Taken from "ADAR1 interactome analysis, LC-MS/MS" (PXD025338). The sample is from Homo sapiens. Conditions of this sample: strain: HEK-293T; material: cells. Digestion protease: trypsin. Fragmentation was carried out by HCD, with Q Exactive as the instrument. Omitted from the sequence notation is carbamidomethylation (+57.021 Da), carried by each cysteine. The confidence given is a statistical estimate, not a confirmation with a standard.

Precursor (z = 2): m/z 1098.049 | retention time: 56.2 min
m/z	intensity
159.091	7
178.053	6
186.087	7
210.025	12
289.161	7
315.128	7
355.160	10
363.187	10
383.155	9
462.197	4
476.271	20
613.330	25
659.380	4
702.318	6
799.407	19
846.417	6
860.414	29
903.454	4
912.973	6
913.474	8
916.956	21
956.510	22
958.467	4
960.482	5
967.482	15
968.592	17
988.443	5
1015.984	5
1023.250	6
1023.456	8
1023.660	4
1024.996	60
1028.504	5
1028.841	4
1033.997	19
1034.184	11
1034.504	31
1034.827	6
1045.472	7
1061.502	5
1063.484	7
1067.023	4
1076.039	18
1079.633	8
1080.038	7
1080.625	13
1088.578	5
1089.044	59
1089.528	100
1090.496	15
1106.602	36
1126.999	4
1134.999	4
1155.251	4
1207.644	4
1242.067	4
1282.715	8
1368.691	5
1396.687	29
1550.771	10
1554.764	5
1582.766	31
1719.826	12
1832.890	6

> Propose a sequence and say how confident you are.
{"(pyro)-QGDVYRQGTTPPIWHLTDK": "99%"}

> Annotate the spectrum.
immonium W: 159.091
internal-QG: 186.087
a4: 355.160
y3: 363.187
b4: 383.155
y4: 476.271
y5: 613.330
b6: 702.318
y6: 799.407
b15^2: 860.414
b16^2: 916.956
y16^2: 956.510
b17-18^2: 958.467
b17^2: 967.482
b9: 988.443
b18-18^2: 1015.984
b18^2: 1024.996
y9-18: 1088.578
precursor-18^2: 1089.044
precursor-17^2: 1089.528
y9: 1106.602
y10: 1207.644
a13: 1368.691
b13: 1396.687
a14: 1554.764
b14: 1582.766
b15: 1719.826
b16: 1832.890

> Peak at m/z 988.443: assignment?
That's b9 at m/z 988.443, in other words the first 9 residues (QGDVYRQGT), charge 1+.

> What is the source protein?
Double-stranded RNA-specific adenosine deaminase (ADAR, P55265), residues 340 to 358.